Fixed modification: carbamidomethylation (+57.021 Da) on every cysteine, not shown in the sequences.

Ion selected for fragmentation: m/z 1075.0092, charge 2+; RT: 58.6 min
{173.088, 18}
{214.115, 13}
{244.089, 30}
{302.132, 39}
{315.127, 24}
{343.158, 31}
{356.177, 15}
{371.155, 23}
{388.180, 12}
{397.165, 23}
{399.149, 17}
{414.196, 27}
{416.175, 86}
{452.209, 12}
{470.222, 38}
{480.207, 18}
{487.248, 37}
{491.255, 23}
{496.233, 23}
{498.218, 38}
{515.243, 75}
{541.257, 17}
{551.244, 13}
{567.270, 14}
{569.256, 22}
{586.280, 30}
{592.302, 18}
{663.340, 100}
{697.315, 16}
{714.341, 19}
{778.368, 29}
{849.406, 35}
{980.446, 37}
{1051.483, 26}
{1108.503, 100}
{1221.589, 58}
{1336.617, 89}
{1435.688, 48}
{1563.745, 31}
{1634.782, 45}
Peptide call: TAENVAQVDLGAMADATGTGTR 0.99
Modifications: none | Formula: C86H145N27O35S | Precursor mass error: -3.7 ppm | Bonds covered: 15 of 21 | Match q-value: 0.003 | Species: Pseudomonas phage | Termini: one end was not made by the enzyme
Identified fragments:
ion	m/z
y5	491.255
y6 +T	592.302
y7 +A	663.340
y8 +D	778.368
y9 +A	849.406
y10 +M	980.446
y11 +A	1051.483
y12 +G	1108.503
y13 +L	1221.589
y14 +D	1336.617
y15 +V	1435.688
y16 +Q	1563.745
y17 +A	1634.782
b3 +TAE	302.132
b4 +N	416.175
b5 +V	515.243
b6 +A	586.280
b7 +Q	714.341
b4-17	399.149
b5-17	498.218
b6-17	569.256
b7-17	697.315
a4	388.180
a5	487.248
internal AEN	315.127
internal ENV	343.158
internal AENV	414.196

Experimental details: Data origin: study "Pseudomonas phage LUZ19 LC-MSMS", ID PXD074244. Organism of origin: Pseudomonas phage LUZ19. enzyme=trypsin. The instrument in this experiment was impact II.